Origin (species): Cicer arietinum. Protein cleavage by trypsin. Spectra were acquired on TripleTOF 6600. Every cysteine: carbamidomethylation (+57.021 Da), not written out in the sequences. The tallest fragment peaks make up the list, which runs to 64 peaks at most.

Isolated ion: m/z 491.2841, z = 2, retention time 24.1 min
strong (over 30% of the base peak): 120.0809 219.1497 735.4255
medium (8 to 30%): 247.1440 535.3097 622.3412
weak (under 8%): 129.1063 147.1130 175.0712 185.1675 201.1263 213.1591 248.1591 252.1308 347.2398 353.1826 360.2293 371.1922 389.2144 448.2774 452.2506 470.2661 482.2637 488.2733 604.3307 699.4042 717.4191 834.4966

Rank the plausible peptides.
FVLSSTVTK [99%]

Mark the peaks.
imm(F) at 120.0809, y1 at 147.1130, internal-SS at 175.0712, internal-VL at 213.1591, a2 at 219.1497, b2 at 247.1440, y2 at 248.1591, b3 at 360.2293, y4 at 448.2774, y5 at 535.3097, y6-H2O at 604.3307, y6 at 622.3412, y7-H2O at 717.4191, y7 at 735.4255, y8 at 834.4966

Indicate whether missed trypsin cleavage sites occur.
Missed sites: 0.

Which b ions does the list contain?
b2 and b3.